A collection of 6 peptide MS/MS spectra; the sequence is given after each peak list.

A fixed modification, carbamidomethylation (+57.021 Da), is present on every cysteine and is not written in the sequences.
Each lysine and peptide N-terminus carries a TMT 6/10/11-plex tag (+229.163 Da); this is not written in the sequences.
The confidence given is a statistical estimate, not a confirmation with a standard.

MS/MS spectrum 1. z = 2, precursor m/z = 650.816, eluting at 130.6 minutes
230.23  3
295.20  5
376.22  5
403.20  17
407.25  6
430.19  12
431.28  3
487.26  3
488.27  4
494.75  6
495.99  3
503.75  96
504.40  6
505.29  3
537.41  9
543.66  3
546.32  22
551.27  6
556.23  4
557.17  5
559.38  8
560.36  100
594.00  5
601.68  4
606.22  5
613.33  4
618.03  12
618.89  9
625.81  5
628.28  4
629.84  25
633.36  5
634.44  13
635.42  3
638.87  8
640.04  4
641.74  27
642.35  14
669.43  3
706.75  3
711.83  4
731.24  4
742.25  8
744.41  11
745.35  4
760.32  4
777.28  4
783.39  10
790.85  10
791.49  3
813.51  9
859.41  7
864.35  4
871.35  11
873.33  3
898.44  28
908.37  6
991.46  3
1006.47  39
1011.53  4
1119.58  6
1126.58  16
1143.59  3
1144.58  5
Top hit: TVEGQDM[Oxidation]LY
Reliability: 99%
Molecular formula: C53[13C]4H90N11[15N]O20S
Marked peaks:
m/z 295.20: y2
m/z 430.19: b2
m/z 431.28: b2 iso1
m/z 557.17: y4
m/z 559.38: b3
m/z 641.74: precursor-H2O^2+
m/z 742.25: y6
m/z 744.41: b5
m/z 745.35: b5 iso1
m/z 859.41: b6
m/z 871.35: y7
m/z 1006.47: b7
m/z 1119.58: b8

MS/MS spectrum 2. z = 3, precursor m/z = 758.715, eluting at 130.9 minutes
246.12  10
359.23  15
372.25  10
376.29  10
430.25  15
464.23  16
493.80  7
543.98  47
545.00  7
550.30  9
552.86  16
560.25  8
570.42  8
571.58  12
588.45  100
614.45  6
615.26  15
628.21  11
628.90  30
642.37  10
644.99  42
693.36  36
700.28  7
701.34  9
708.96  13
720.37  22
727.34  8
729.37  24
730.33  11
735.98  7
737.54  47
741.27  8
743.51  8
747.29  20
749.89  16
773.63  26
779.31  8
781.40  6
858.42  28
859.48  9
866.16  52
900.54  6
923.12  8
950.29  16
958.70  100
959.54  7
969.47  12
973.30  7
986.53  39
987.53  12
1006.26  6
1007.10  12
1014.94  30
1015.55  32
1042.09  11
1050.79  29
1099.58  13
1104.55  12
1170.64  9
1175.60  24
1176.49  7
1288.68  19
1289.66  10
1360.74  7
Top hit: SDQCPSSLAIQENANALAR
Reliability: 99%
Molecular formula: C90[13C]4H157N28[15N]O34S
Marked peaks:
m/z 246.12: y2
m/z 359.23: y3
m/z 430.25: y4
m/z 493.80: y9^2+
m/z 550.30: y10^2+
m/z 552.86: b8^2+
m/z 560.25: b3
m/z 588.45: b9^2+
m/z 615.26: y6
m/z 642.37: y12^2+
m/z 644.99: b10^2+
m/z 708.96: b11^2+
m/z 720.37: b4 or y14-H2O^2+
m/z 729.37: y7
m/z 730.33: y7 iso1
m/z 773.63: b12^2+
m/z 858.42: y8
m/z 859.48: y8 iso1
m/z 866.16: b14^2+
m/z 923.12: b15^2+
m/z 958.70: b16^2+
m/z 969.47: y9-NH3
m/z 986.53: y9
m/z 987.53: y9 iso1
m/z 1014.94: b17^2+
m/z 1050.79: b18^2+
m/z 1099.58: y10
m/z 1104.55: b8
m/z 1170.64: y11
m/z 1175.60: b9
m/z 1176.49: b9 iso1
m/z 1288.68: b10
m/z 1289.66: b10 iso1

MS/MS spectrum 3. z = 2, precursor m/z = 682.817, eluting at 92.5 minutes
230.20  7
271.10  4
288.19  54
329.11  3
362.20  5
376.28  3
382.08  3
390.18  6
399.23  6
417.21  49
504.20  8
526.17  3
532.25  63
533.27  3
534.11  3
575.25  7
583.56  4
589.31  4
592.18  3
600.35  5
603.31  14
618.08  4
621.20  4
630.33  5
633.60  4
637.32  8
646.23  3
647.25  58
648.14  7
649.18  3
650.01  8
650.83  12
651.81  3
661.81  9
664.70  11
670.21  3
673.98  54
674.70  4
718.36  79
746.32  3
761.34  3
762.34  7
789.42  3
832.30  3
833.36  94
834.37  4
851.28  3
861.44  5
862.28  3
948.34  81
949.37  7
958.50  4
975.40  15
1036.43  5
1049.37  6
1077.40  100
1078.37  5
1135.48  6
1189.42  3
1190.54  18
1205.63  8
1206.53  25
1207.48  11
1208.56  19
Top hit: CNVDDDELR
Reliability: 99%
Molecular formula: C51[13C]4H90N15[15N]O22S
Marked peaks:
m/z 271.10: y2-NH3
m/z 288.19: y2
m/z 362.20: a1
m/z 390.18: b1
m/z 399.23: y3-H2O
m/z 417.21: y3
m/z 504.20: b2
m/z 532.25: y4
m/z 533.27: y4 iso1
m/z 575.25: a3
m/z 603.31: b3
m/z 630.33: y5-NH3
m/z 647.25: y5
m/z 648.14: y5 iso1
m/z 673.98: precursor-H2O^2+
m/z 718.36: b4
m/z 762.34: y6
m/z 833.36: b5
m/z 834.37: b5 iso1
m/z 861.44: y7
m/z 862.28: y7 iso1
m/z 948.34: b6
m/z 949.37: b6 iso1
m/z 975.40: y8
m/z 1049.37: a7
m/z 1077.40: b7
m/z 1078.37: b7 iso1
m/z 1190.54: b8

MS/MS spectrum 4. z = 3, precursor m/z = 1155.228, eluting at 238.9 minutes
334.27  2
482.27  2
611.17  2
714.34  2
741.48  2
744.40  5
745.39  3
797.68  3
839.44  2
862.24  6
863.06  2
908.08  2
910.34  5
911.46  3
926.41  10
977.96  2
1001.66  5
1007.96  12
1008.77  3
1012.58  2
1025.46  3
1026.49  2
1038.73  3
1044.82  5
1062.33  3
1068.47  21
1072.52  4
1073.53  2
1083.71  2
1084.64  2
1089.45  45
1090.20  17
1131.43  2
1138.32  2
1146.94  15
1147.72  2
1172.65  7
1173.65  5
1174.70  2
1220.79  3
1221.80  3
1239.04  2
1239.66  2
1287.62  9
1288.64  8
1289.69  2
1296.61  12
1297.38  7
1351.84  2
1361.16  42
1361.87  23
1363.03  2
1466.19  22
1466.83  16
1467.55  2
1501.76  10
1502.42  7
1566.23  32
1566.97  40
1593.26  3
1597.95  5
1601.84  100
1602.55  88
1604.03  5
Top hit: IEVEQALAHPYLEQYYDPSDEPIAEAPF
Reliability: 99%
Molecular formula: C157[13C]4H232N33[15N]O51
Marked peaks:
m/z 334.27: y3
m/z 744.40: y7
m/z 745.39: y7 iso1
m/z 797.68: b12^2+
m/z 926.41: b14^2+
m/z 1007.96: b15^2+
m/z 1012.58: b7
m/z 1083.71: b8
m/z 1084.64: b8 iso1
m/z 1089.45: b16^2+
m/z 1146.94: b17^2+
m/z 1172.65: y11
m/z 1173.65: y11 iso1
m/z 1220.79: b9
m/z 1221.80: b9 iso1
m/z 1287.62: y12
m/z 1288.64: y12 iso1
m/z 1296.61: b20^2+
m/z 1466.19: b23^2+
m/z 1566.23: b25^2+

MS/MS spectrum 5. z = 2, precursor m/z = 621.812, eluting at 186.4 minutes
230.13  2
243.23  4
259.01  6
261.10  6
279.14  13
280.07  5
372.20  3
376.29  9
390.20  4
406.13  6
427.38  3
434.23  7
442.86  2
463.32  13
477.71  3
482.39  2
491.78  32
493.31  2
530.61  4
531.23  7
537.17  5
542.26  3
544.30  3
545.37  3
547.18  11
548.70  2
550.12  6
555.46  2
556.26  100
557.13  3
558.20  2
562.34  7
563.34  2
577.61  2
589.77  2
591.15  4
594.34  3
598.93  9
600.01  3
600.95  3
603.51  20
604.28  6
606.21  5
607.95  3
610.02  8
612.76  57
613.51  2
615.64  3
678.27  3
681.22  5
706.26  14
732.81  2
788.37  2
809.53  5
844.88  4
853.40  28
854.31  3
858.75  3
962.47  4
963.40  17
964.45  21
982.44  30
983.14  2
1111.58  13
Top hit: GFQGSFEEL
Reliability: 99%
Molecular formula: C54[13C]4H84N11[15N]O18
Marked peaks:
m/z 261.10: y2
m/z 372.20: y3-H2O
m/z 390.20: y3
m/z 434.23: b2
m/z 537.17: y4
m/z 544.30: b3-H2O
m/z 545.37: b3-NH3
m/z 562.34: b3
m/z 563.34: b3 iso1
m/z 606.21: y5-H2O
m/z 612.76: precursor-H2O^2+
m/z 681.22: y6
m/z 706.26: b5
m/z 853.40: b6
m/z 854.31: b6 iso1
m/z 964.45: b7-H2O
m/z 982.44: b7
m/z 1111.58: b8

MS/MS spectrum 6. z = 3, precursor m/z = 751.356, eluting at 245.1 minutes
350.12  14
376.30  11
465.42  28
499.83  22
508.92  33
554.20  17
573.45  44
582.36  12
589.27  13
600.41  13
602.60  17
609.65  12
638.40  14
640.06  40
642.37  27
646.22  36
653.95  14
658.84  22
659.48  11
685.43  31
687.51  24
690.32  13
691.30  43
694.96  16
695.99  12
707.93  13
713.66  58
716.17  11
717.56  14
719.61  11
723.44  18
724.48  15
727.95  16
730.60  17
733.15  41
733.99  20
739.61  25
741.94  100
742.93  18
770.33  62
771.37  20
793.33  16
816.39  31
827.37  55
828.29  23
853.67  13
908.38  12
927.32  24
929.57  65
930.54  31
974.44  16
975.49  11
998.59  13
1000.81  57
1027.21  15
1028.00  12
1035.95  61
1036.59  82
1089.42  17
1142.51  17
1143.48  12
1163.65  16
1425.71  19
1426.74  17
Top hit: SLEQEISFDFGPSGEFAY
Reliability: 90%
Molecular formula: C101[13C]4H147N20[15N]O34
Marked peaks:
m/z 508.92: b7^2+
m/z 640.06: b9^2+
m/z 687.51: b4
m/z 713.66: b10^2+
m/z 733.15: b11-H2O^2+
m/z 741.94: b11^2+
m/z 770.33: y7
m/z 771.37: y7 iso1
m/z 816.39: b5
m/z 827.37: y8
m/z 828.29: y8 iso1
m/z 853.67: b14-H2O^2+
m/z 929.57: b6
m/z 930.54: b6 iso1
m/z 974.44: y9
m/z 975.49: y9 iso1
m/z 998.59: b7-H2O
m/z 1000.81: b16^2+
m/z 1027.21: b17-H2O^2+
m/z 1035.95: b17^2+
m/z 1089.42: y10
m/z 1163.65: b8
m/z 1425.71: b10
m/z 1426.74: b10 iso1

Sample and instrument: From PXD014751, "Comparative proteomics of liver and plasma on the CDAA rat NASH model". This one is from Rattus norvegicus. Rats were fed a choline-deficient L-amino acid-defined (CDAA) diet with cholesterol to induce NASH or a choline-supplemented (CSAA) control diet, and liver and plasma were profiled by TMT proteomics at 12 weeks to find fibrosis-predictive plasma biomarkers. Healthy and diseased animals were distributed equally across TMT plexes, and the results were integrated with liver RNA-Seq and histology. Liver homogenised, or plasma depleted of six abundant proteins; SDS denaturation, TCEP/iodoacetamide, acetone precipitation, trypsin/LysC digest, TMT labelling, high-pH reversed-phase fractionation into 8 fractions; nanoLC C18 75 cm, Orbitrap Fusion Lumos SPS-MS3. Recorded for this sample: strain: Han Wistar (RjHan:WI); time: 12 weeks on diet; diet: CDAA and CSAA animals mixed in one TMT plex. Digestion: trypsin. Run on Orbitrap Fusion Lumos, fragmented with CID. MS2 resolution: low (0.5 m/z tolerance).